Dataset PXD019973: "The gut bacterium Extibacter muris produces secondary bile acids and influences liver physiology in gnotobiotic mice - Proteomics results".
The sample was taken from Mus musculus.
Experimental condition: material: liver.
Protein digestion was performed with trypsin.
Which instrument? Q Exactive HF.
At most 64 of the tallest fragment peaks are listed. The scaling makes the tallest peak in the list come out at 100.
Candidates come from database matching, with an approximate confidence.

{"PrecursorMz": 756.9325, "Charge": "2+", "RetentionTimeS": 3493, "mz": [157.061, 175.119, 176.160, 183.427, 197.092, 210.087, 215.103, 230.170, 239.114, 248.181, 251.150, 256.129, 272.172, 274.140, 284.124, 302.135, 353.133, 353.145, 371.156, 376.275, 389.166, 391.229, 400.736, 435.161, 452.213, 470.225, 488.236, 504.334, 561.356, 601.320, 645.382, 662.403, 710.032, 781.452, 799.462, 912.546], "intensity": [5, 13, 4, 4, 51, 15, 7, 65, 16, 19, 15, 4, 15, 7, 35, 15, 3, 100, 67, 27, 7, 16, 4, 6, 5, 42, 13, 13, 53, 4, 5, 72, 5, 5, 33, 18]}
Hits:
#1 (ac)-TASSVLLHTGQK(tmt) (99%)
Modifications: acetylation on the N-terminus and a TMT 6/10/11-plex tag on K12
Molecular formula: C63[13C]4H114N17[15N]O21
Theoretical neutral mass: 1511.8510 Da
Precursor error: -0.4 ppm
Matched intensity: 72%
Bond coverage: 10 of 11
Stretches of unproven order: T1-A2
Ion assignments:
ion	m/z
y4	662.403
b4-H2O	371.156
cleaved tag	230.170
y3	561.356
b2-H2O	197.092
b5-H2O	470.225
b3-H2O	284.124
y5	799.462
y1	376.275
y6	912.546
HT internal	239.114
LH internal	251.150
b3	302.135
b5	488.236
y2	504.334
b4	389.166
a3	274.140
b2	215.103
y5-H2O	781.452
y4-NH3	645.382
b6	601.320